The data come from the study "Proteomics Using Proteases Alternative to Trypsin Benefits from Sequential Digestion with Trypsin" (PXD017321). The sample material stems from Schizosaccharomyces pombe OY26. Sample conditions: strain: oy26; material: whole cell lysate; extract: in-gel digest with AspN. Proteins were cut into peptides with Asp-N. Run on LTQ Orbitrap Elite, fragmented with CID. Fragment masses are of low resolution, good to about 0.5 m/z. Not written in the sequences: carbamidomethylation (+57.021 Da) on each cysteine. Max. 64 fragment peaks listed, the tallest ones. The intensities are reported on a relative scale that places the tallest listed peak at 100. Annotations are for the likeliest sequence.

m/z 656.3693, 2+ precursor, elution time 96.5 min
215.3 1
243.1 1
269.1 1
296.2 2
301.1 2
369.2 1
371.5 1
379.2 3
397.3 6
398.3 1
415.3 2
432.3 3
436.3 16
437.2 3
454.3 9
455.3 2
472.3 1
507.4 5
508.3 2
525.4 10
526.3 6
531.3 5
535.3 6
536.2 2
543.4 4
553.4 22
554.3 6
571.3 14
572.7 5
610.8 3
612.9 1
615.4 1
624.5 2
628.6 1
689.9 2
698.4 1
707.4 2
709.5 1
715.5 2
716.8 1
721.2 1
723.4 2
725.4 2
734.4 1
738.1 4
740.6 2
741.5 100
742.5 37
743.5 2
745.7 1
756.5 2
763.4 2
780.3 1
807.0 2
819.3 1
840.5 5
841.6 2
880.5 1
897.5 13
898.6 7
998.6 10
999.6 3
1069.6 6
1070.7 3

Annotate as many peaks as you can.
b4-H2O (397.3) | b4-H2O M+1 (398.3) | b4 (415.3) | y3 (432.3) | b5-H2O (454.3) | b5-H2O M+1 (455.3) | y4 (531.3) | y10 2+ (535.3) | a6 (543.4) | b6-H2O (553.4) | b6 (571.3) | y6 (741.5) | y6 M+1 (742.5) | y7 (840.5) | y7 M+1 (841.6) | y8 (897.5) | y8 M+1 (898.6) | y9 (998.6) | y9 M+1 (999.6) | y10 (1069.6) | y10 M+1 (1070.7)

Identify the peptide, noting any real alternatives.
1) ELATGVPIVYHL, confident

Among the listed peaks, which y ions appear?
y3, y4, y6, y7, y8, y9 and y10.

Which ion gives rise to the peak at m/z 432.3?
m/z 432.3, ion y3, the last 3 residues (YHL), charge 1+.

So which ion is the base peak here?
For m/z 741.5, the assignment is y6: the last 6 residues (PIVYHL), charge 1+.

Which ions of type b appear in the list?
b4 and b6.